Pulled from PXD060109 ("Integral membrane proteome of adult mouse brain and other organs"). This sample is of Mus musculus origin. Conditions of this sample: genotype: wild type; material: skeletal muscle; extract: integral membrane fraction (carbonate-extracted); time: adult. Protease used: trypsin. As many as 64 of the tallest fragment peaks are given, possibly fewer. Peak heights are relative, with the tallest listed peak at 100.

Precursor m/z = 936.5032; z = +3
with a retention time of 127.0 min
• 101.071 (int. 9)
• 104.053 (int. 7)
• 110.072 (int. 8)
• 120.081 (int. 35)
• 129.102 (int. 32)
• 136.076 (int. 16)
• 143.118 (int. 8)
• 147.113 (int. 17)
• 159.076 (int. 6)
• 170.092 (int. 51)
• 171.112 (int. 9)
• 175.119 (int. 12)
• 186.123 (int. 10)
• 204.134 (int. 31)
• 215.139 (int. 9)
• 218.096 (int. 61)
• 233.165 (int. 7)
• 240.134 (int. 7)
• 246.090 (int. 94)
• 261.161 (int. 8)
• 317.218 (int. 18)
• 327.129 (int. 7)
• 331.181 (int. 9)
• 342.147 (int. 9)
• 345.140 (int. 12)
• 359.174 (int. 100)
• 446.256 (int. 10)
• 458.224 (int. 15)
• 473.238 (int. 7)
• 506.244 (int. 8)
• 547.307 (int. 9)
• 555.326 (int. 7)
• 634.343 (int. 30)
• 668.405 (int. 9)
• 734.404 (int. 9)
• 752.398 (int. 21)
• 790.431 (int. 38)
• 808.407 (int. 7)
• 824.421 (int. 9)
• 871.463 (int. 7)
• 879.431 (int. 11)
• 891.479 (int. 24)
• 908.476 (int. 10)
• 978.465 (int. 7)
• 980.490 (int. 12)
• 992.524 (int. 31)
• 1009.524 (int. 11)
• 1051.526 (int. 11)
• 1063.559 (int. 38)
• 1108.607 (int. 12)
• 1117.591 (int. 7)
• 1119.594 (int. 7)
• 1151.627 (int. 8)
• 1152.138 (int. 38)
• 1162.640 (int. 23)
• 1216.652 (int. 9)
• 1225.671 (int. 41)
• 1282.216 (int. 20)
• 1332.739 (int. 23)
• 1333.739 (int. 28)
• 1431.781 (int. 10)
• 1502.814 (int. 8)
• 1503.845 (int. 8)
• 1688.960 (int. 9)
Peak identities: {"147.113": "y1 +K", "204.134": "y2 +G", "317.218": "y3 +I", "446.256": "y4 +E", "547.307": "y5 +T", "634.343": "y6 +S", "790.431": "y8 +GV", "891.479": "y9 +T", "992.524": "y10 +T", "1063.559": "y11 +A", "1162.640": "y12 +V", "1332.739": "y14 +GI", "1431.781": "y15 +V", "1502.814": "y16 +A", "1151.627": "y25++", "246.090": "b2 +NM", "359.174": "b3 +L", "506.244": "b4 +F", "978.465": "b9", "908.476": "b19++", "1009.524": "b21++ +TT", "129.102": "y1-H2O", "186.123": "y2-H2O", "1216.652": "y26-NH3++", "342.147": "b3-NH3", "218.096": "a2", "331.181": "a3", "143.118": "internal AV-CO", "159.076": "internal GT", "171.112": "internal AV", "233.165": "internal LF-CO", "261.161": "internal LF", "104.053": "immonium M", "120.081": "immonium F", "1333.739": "y14 iso1"}
Likeliest peptide: NMLFSGTNIAAGKAVGIVATTGVSTEIGK (99%)
Modified residues: none
Molecular formula: C122H207N33O40S
Calculated mass: 2806.4899 Da
Mass error: -0.8 ppm
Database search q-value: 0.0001